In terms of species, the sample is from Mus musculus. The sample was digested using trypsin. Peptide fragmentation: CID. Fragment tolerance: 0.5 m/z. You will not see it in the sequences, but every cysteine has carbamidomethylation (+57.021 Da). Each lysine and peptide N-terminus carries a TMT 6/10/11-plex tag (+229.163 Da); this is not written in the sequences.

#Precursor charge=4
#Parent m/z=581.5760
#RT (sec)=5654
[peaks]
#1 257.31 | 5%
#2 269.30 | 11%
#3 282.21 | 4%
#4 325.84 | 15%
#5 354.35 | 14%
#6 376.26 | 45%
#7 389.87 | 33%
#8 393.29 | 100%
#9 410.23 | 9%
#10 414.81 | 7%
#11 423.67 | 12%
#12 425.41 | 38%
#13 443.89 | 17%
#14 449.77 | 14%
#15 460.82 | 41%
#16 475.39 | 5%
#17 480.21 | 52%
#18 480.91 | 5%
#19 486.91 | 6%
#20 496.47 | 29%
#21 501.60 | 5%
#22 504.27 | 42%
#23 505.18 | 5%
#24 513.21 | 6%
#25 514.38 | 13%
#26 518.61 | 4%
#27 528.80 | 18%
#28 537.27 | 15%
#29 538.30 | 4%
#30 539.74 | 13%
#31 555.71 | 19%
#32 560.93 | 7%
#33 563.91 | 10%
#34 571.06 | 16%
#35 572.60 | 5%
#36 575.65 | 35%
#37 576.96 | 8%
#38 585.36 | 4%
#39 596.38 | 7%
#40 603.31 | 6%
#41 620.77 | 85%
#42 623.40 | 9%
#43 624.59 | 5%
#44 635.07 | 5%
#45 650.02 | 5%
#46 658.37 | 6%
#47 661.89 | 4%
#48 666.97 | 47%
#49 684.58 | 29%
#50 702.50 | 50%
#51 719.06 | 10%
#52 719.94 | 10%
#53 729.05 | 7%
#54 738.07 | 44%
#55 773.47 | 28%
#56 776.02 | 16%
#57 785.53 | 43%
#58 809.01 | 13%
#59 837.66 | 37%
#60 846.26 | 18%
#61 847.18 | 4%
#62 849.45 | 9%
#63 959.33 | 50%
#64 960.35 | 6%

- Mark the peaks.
  376.26 y1 +K
513.21 y2 +H
257.31 y2++
443.89 y5++ +LFL
623.40 y8++ +EDD
666.97 y9++ +S
702.50 y10++ +A
738.07 y11++ +A
809.01 y13++ +AA
837.66 y14++ +G
537.27 b3 +GLH
269.30 b3++
325.84 b4++ +L
354.35 b5++ +G
389.87 b6++ +A
425.41 b7++ +A
460.82 b8++ +A
496.47 b9++ +A
661.89 b12++ +SED
776.02 b14++ +DL
539.74 b10++ or y13+++
773.47 y4 or y12++
849.45 b7 or b15++
538.30 b3 isotope

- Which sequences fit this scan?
  GLHLGAAAASEDDLFLHK (99%)

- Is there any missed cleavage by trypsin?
  No.